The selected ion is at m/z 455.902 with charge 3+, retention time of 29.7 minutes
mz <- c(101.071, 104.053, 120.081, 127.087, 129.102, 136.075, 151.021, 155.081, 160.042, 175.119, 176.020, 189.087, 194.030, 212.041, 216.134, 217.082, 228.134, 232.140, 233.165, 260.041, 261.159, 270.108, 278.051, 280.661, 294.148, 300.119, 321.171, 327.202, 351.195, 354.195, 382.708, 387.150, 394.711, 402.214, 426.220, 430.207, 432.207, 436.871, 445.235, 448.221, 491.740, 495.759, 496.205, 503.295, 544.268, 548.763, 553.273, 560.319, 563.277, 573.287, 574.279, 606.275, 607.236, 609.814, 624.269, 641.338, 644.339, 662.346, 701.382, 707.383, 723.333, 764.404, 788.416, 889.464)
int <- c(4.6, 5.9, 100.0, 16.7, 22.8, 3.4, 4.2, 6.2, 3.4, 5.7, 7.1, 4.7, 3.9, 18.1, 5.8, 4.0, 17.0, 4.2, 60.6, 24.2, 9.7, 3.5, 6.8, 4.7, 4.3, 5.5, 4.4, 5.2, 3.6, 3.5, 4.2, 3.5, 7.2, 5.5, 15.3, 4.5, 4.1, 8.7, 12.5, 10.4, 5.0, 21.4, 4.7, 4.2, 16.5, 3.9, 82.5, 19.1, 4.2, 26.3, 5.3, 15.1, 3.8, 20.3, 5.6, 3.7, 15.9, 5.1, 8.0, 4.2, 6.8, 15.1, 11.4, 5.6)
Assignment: FIDTTSKFGHGR
Certainty: very high, 99%
Mods: none | Molecular formula: C61H92N18O18 | Theoretical neutral mass: 1364.6837 Da | Bonds covered: 10 of 11 | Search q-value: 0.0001 | Precursor neutral mass: 1364.684 Da
Matched peaks:
  120.081 imm F
  553.273 y(10)^2
  233.165 a(2)
  573.287 y(5)
  495.759 y(9)^2
  609.814 y(11)^2
  544.268 y(10)-H2O^2
  426.220 y(4)
  445.235 y(8)^2
  788.416 y(7)
  261.159 b(2)
  701.382 y(6)
  394.711 y(7)^2
  216.134 int SK
  175.119 y(1)
  889.464 y(8)
  189.087 int TS
  232.140 y(2)
  217.082 int DT
  351.195 y(6)^2
Probable co-eluting peptide: GPDNSMGFGAERK (3+, m/z 455.88): b(2) 155.081, b(3) 270.108, y(4) 503.295, y(5) 560.319, y(6) 707.383, y(7) 764.404

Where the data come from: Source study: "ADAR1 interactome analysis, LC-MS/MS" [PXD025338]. The sample originates from Homo sapiens. Sample details: strain: HEK-293T; material: cells. Proteolytic enzyme: trypsin. Data were collected with HCD fragmentation on Q Exactive.